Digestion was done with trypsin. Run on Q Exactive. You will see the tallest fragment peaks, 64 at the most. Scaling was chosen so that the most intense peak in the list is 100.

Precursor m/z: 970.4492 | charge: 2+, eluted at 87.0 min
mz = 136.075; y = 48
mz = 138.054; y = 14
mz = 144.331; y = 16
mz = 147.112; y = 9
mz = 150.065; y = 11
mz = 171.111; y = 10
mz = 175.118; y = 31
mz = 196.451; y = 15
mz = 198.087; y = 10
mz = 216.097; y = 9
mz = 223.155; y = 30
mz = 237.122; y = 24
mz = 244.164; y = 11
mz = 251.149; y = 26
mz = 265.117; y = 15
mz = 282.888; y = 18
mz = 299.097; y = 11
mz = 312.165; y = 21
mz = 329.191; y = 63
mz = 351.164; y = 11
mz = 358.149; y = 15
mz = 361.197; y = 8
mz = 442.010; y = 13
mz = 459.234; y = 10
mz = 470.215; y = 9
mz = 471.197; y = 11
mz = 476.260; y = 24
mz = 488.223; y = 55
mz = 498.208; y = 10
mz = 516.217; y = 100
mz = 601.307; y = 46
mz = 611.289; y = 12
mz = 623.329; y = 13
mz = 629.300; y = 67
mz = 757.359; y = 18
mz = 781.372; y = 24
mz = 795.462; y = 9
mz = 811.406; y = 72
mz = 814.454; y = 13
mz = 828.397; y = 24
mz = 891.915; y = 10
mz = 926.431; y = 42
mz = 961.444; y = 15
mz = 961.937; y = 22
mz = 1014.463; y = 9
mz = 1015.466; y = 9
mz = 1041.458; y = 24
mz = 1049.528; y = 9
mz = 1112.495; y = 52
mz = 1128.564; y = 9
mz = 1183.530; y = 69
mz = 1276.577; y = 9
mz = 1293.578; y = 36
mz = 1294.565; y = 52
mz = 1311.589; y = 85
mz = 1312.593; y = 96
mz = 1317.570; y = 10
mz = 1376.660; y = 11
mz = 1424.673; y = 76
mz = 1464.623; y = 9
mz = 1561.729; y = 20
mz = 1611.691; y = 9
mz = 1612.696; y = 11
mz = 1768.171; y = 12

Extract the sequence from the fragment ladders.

Precursor m/z = 970.4492, charge = 2+, neutral mass = 1938.884 Da.

y series from the C-terminal end, starting value H2O + H+ (19.018):
y1 175.118: +156.100 = R
y3 329.191: +154.073 = possibly G + P (order not shown)
y4 476.260: +147.069 = F
y5 623.329: +147.069 = F
y7 811.406: +188.077 = possibly G + M, or S + T (order not shown)
y8 926.431: +115.025 = D
y9 1041.458: +115.027 = D
y10 1112.495: +71.037 = A
y11 1183.530: +71.035 = A
y12 1311.589: +128.059 = Q
y13 1424.673: +113.084 = L/I
y14 1561.729: +137.056 = H
From the last y ion up to MH+: 378.16 = unidentified residues

We read the b series from the N-terminus, starting from a proton (1.007):
b 216.097: +215.090 = possibly N + T, or Q + S (order not shown)
b 516.217: +300.120 = possibly H + Y, or N + W (order not shown)
b 629.300: +113.083 = L/I
b 757.359: +128.059 = Q
b 828.397: +71.038 = A
b 1014.463: +186.066 = possibly W, or A + D, or E + G (order not shown)
b 1317.570: +303.107 = unidentified residues
b 1464.623: +147.053 = F
b 1611.691: +147.068 = F
Step from the final b ion to the whole peptide (MH+ - H2O): 310.19 = unidentified residues

The complement of y 1561.729 lies 163.07 from b 216.097: Y

These steps get as far as <215.090>YHLQAADD<188.077>FF<154.073>R, leaving the gaps open. Leu and Ile weigh the same, so both are written L.

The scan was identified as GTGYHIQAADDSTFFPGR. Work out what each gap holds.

215.090 Da is GTG, whose residues add up to 215.091.
188.077 Da is ST, whose residues add up to 188.080.
154.073 Da is PG, whose residues add up to 154.074.
Total: 1938.886 Da calculated, 1938.884 Da from the precursor.

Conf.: 99%
Assigned peaks:
136.075	imm(Y)
175.118	y1
198.087	b3-18
216.097	b3
223.155	HI-28 internal
251.149	HI internal
312.165	y3-17
329.191	y3
358.149	GYH internal
459.234	y4-17
476.260	y4
488.223	a5
498.208	b5-18
516.217	b5
601.307	a6
611.289	b6-18
623.329	y5
629.300	b6
757.359	b7
781.372	y14(2+)
811.406	y7
828.397	b8
926.431	y8
961.444	prec-18(2+)
961.937	prec-17(2+)
1014.463	b10
1015.466	b10 13C
1041.458	y9
1112.495	y10
1183.530	y11
1293.578	y12-18
1294.565	y12-17
1311.589	y12
1312.593	y12 13C
1317.570	b13
1424.673	y13
1464.623	b14
1561.729	y14
1611.691	b15
1612.696	b15 13C